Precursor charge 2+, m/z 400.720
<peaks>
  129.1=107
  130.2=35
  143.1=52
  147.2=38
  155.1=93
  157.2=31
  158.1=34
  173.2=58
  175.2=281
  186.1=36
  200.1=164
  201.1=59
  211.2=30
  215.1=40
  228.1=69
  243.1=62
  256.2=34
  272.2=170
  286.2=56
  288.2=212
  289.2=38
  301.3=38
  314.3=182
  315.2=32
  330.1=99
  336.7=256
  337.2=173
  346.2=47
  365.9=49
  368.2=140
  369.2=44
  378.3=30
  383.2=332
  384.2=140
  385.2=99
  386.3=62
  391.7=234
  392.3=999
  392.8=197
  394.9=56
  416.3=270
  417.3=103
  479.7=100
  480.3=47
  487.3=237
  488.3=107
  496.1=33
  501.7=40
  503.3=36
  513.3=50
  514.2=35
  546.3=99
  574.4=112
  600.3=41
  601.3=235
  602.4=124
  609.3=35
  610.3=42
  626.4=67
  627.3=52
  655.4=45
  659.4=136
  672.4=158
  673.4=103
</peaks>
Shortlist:
1) GAANAQLR - 99%
Chemical formula: C32H57N13O11; Intensity explained: 42%; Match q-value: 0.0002; Residues whose order the peaks leave open: G1-A2
Ions assigned:
175.2 → y1
288.2 → y2
416.3 → y3
487.3 → y4
601.3 → y5
672.4 → y6
336.7 → y6++
129.1 → b2
200.1 → b3
314.3 → b4
513.3 → b6
626.4 → b7
157.2 → y1-H2O
158.1 → y1-NH3
655.4 → y6-NH3
368.2 → b5-NH3
609.3 → b7-NH3
391.7 → parent-H2O++
369.2 → b5-NH3 13C
417.3 → y3 13C
602.4 → y5 13C

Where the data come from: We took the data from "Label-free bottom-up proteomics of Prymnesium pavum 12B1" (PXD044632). Sampled organism(s): Prymnesium parvum. Conditions of this sample: strain: 12B1; material: lyophilized cell pellet; extract: tryptic peptides (urea/SDS lysate). Peptides were produced with trypsin as the protease. Acquisition: CID on Orbitrap Fusion. Fragment m/z values are accurate only to about 0.5.